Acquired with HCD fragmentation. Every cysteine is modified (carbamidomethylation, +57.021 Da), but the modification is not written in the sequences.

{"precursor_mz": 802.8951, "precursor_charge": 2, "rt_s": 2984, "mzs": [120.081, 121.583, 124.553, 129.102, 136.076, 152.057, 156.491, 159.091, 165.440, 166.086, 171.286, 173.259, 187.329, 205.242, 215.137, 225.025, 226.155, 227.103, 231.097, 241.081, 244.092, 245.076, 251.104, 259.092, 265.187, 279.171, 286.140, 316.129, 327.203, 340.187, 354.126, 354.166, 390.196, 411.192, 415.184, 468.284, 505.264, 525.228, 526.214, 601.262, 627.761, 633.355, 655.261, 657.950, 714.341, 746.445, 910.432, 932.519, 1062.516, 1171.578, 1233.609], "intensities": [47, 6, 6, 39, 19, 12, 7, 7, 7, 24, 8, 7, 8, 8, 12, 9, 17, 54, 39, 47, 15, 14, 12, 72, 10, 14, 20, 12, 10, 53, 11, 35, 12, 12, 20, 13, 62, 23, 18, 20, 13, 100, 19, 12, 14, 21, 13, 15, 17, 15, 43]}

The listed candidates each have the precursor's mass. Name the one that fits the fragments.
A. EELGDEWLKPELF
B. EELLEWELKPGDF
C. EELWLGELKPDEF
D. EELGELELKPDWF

It's A: EELGDEWLKPELF. Totals of matched b and y ions: 8 for A, 3 for B, 3 for C and 3 for D.

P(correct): 99%
Matched peaks:
- 166.086: y1
- 279.171: y2
- 505.264: y4
- 633.355: y5
- 746.445: y6
- 932.519: y7
- 1233.609: y10
- 259.092: b2
- 390.196: y3-H2O
- 241.081: b2-H2O
- 354.166: b3-H2O
- 411.192: b4-H2O
- 526.214: b5-H2O
- 655.261: b6-H2O
- 231.097: a2
- 226.155: int KP
- 227.103: int PE
- 245.076: int DE
- 286.140: int LGD
- 316.129: int EW
- 340.187: int PEL
- 415.184: int ELGD
- 468.284: int LKPE
- 120.081: immonium F
- 159.091: immonium W